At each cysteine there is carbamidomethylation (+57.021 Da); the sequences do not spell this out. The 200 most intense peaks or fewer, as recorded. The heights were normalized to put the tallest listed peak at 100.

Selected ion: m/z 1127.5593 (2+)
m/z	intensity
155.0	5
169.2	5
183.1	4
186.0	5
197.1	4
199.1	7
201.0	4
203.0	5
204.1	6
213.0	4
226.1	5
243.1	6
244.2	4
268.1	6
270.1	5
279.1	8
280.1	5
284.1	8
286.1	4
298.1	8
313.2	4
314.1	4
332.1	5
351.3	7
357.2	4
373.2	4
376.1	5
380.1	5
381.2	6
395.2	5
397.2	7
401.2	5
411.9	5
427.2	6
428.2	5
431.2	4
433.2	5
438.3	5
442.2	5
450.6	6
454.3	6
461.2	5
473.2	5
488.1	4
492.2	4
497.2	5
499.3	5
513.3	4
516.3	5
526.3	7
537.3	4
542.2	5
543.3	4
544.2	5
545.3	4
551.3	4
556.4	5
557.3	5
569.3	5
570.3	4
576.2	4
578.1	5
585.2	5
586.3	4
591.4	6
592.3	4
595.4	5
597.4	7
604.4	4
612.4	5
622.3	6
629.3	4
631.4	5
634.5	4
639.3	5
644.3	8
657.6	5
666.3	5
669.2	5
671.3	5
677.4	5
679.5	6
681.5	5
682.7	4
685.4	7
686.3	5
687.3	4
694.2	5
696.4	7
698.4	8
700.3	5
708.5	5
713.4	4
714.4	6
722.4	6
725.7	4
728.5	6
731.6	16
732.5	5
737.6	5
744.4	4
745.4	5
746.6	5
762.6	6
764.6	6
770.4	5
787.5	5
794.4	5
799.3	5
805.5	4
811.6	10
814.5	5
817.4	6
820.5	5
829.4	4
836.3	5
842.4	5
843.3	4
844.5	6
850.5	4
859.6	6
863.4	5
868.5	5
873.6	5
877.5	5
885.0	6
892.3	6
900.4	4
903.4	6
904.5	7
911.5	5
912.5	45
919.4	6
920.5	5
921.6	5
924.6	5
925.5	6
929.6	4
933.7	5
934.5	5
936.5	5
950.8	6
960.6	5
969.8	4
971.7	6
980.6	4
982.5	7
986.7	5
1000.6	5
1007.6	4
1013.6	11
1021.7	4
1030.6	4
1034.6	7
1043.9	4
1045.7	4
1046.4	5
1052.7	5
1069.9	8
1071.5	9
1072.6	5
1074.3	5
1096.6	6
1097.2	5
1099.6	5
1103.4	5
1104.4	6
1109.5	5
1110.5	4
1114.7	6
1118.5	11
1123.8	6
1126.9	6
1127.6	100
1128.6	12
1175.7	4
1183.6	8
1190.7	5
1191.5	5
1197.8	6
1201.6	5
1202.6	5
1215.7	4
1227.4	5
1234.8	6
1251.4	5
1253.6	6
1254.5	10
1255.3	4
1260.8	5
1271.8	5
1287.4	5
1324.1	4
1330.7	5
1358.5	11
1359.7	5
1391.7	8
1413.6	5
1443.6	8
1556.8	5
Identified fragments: [(155.0, "y1"), (284.1, "y2"), (397.2, "y3"), (526.3, "y4"), (597.4, "y5"), (698.4, "y6"), (924.6, "y8"), (1052.7, "y9"), (1183.6, "y10"), (1254.5, "y11"), (1391.7, "y12"), (912.5, "y16++"), (203.0, "b2"), (431.2, "b4"), (863.4, "b8"), (1071.5, "b10"), (1202.6, "b11"), (1330.7, "b12"), (1443.6, "b13"), (1556.8, "b14"), (298.1, "b3-H2O"), (744.4, "b7-H2O"), (1118.5, "precursor-H2O++"), (1072.6, "b10 M+1")]
Possible peptides:
1. DSLDPSFTHAMQLLTAEIEK[Label:13C(6)15N(2)] - near certain
Modifications: a heavy SILAC label on K20; Formula: C92[13C]6H156N22[15N]2O34S; Monoisotopic mass: 2253.1078 Da; Cleavages seen: 14 of 19; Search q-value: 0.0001; From protein: KH domain-containing, RNA-binding, signal transduction-associated protein 1 (KHDRBS1, Q07666); Location: 112-131; Protein's organism: Homo sapiens

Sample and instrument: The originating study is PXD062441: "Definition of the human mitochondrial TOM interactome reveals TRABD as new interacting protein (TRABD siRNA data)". Derived from Homo sapiens. Conditions of this sample: strain: HEK293 Flp-In T-REx; material: whole cell lysate; medium: SILAC DMEM high glucose with 10% dialyzed FBS; time: 72 h after siRNA transfection; silac mix: TRABD siRNA versus non-targeting siRNA. The protease here was trypsin. Mass spectrometer: Orbitrap Ascend. Fragmentation method: HCD. Fragments were measured at unit resolution, so match them within 0.5 m/z.